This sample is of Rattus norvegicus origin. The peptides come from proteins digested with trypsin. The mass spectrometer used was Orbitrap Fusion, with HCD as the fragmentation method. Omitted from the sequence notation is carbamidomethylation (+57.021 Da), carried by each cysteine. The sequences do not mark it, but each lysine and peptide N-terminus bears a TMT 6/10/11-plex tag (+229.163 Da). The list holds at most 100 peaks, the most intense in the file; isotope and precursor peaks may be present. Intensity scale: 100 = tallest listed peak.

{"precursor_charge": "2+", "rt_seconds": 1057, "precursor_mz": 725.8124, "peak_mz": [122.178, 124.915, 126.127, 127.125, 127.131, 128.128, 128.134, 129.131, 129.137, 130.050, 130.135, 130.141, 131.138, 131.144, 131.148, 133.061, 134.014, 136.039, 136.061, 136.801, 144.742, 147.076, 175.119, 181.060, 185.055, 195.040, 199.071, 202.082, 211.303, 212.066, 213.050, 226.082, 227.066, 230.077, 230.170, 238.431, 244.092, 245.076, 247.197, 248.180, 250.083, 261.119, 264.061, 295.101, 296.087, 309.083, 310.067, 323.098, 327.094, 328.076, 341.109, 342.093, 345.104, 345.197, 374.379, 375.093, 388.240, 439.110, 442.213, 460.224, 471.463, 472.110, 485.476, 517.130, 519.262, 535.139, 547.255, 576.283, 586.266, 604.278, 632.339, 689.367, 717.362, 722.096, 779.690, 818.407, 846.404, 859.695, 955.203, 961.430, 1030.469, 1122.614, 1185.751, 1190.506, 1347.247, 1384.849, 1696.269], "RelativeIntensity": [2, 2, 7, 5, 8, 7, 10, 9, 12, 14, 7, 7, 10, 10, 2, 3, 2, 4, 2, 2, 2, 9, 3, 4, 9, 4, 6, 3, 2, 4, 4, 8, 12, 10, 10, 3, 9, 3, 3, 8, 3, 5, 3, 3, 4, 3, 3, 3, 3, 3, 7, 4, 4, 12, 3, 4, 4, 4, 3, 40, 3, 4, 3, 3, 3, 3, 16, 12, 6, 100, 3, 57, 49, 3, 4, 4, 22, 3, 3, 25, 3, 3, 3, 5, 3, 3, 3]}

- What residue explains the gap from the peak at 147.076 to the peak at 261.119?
  Measured gap 114.043 versus residue mass 114.043: a match to asparagine (N).

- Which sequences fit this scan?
  1) DDSGIEDNDNQ (0.99)

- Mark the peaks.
  b4	604.278
a5	689.367
b5	717.362
b2	460.224
b7	961.430
b6	846.404
b3	547.255
reporter	129.137
ED-H2O internal	227.066
b1	345.197
a4	576.283
DN internal	230.077
reporter	131.138
reporter	128.134
reporter	131.144
whole tag	230.170
y2-NH3	244.092
y1	147.076
reporter	129.131
reporter	127.131
reporter	126.127
reporter	130.141
reporter	130.135
reporter	128.128
b4-H2O	586.266
reporter	127.125
b9	1190.506
y2	261.119
DND internal	345.104
a6	818.407
ED internal	245.076
a3	519.262
b2-H2O	442.213
DN-CO internal	202.082
reporter	131.148

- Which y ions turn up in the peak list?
  y1 and y2.

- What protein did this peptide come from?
  Isoform 2 of Transcriptional coactivator YAP1 (Yap1, Q2EJA0-2), residues 344 to 354.

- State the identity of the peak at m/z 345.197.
  You are looking at b1 at m/z 345.197, which corresponds to the first residue (D), charge 1+.